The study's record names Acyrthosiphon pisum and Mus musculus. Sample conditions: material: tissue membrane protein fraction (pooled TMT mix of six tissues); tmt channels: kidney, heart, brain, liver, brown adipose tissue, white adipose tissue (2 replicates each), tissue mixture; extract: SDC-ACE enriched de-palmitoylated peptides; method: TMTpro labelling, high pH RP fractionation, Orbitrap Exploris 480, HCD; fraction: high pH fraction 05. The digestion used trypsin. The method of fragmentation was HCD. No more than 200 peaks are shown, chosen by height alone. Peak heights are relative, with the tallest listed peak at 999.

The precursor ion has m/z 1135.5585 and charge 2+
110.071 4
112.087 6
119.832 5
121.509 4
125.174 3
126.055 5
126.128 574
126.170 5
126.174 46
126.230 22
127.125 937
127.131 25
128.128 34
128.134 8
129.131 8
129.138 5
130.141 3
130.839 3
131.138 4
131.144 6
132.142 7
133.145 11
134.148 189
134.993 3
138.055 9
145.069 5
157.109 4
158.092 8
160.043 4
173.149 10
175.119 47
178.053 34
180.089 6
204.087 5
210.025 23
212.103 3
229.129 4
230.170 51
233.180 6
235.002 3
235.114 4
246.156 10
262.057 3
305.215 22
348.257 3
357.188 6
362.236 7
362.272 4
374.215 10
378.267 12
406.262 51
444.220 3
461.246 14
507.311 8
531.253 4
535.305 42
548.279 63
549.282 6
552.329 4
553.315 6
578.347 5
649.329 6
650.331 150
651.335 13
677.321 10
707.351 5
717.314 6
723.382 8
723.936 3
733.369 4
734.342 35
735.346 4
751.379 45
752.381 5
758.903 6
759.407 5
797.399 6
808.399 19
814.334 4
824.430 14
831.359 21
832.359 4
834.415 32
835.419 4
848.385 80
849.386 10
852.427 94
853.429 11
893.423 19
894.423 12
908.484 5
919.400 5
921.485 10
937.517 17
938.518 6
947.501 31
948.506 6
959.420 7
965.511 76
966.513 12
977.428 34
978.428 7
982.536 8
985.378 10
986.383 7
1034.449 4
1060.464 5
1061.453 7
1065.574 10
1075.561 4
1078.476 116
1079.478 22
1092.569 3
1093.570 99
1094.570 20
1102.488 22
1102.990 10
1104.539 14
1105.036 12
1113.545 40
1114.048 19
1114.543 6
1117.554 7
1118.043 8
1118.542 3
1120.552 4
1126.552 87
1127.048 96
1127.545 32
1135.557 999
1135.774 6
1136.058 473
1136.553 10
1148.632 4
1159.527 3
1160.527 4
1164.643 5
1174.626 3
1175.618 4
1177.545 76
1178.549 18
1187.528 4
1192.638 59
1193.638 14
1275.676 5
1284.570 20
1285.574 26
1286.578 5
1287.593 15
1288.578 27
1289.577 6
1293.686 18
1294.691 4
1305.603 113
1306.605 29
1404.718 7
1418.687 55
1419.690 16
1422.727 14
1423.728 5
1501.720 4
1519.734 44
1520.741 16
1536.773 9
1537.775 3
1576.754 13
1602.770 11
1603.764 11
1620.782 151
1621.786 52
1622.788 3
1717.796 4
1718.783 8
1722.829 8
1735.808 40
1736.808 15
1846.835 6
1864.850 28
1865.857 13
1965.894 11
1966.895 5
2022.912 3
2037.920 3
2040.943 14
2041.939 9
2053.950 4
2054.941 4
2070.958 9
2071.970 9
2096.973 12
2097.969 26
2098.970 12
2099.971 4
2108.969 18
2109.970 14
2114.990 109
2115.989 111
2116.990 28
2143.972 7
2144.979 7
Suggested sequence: [TMTpro]-TEDTTIQVTENGESSQAR
P(correct): 99%
Mods: a TMTpro tag on the N-terminus
Calculated monoisotopic mass: 2269.0995 Da
Mass error: +1.3 ppm
Matched intensity: 84%
Cleavages seen: 17 of 17
Protein's organism: Mus musculus
Neutral mass: 2269.102 Da
Assigned peaks: Imm-R-NH3 at 112.087, tag reporter at 126.128, tag reporter at 127.125, tag reporter at 127.131, tag reporter at 128.128, tag reporter at 128.134, tag reporter at 129.131, tag reporter at 129.138, tag reporter at 130.141, tag reporter at 131.138, tag reporter at 131.144, tag reporter at 132.142, tag reporter at 133.145, tag reporter at 134.148, y1-H2O at 157.109, y1-NH3 at 158.092, y1 at 175.119, y2-NH3 at 229.129, y2 at 246.156, intact tag at 305.215, y3-NH3 at 357.188, y3 at 374.215, a1 at 378.267, b1 at 406.262, y4-NH3 at 444.220, y4 at 461.246, a2 at 507.311, y5-NH3 at 531.253, b2 at 535.305, y5 at 548.279, y5+i at 549.282, b3 at 650.331, b3+i at 651.335, y6 at 677.321, y7-NH3 at 717.314, a4 at 723.382, b4-H2O at 733.369, y7 at 734.342, y7+i at 735.346, b4 at 751.379, b4+i at 752.381, a5 at 824.430, y8-NH3 at 831.359, y8-NH3+i at 832.359, b5-H2O at 834.415, b5-H2O+i at 835.419, y8 at 848.385, y8+i at 849.386, b5 at 852.427, b5+i at 853.429, a6 at 937.517, a6+i at 938.518, b6-H2O at 947.501, b6-H2O+i at 948.506, y9-H2O at 959.420, b6 at 965.511, b6+i at 966.513, y9 at 977.428, y9+i at 978.428, y10-H2O at 1060.464, y10-NH3 at 1061.453, a7 at 1065.574, b7-H2O at 1075.561, y10 at 1078.476, y10+i at 1079.478, b7 at 1093.570, b7+i at 1094.570, prec-H2O(2+) at 1126.552, prec-H2O(2+)+i at 1127.048, prec-H2O(2+)+2i at 1127.545, prec(2+) at 1135.557, prec(2+)+i at 1136.058, prec(2+)+2i at 1136.553, y11-H2O at 1159.527, y11-NH3 at 1160.527, a8 at 1164.643, b8-H2O at 1174.626, b8-NH3 at 1175.618, y11 at 1177.545, y11+i at 1178.549, b8 at 1192.638, b8+i at 1193.638, b9-H2O at 1275.676, y12-H2O at 1287.593, y12-NH3 at 1288.578, y12-NH3+i at 1289.577, b9 at 1293.686, b9+i at 1294.691, y12 at 1305.603, y12+i at 1306.605, b10-H2O at 1404.718, y13 at 1418.687, y13+i at 1419.690, b10 at 1422.727, b10+i at 1423.728, y14-H2O at 1501.720, y14 at 1519.734, y14+i at 1520.741, b11 at 1536.773, b11+i at 1537.775, b12-NH3 at 1576.754, y15-H2O at 1602.770, y15-H2O+i at 1603.764, y15 at 1620.782, y15+i at 1621.786, y15+2i at 1622.788, y16-H2O at 1717.796, y16-NH3 at 1718.783, b13 at 1722.829, y16 at 1735.808, y16+i at 1736.808, y17-H2O at 1846.835, y17 at 1864.850, y17+i at 1865.857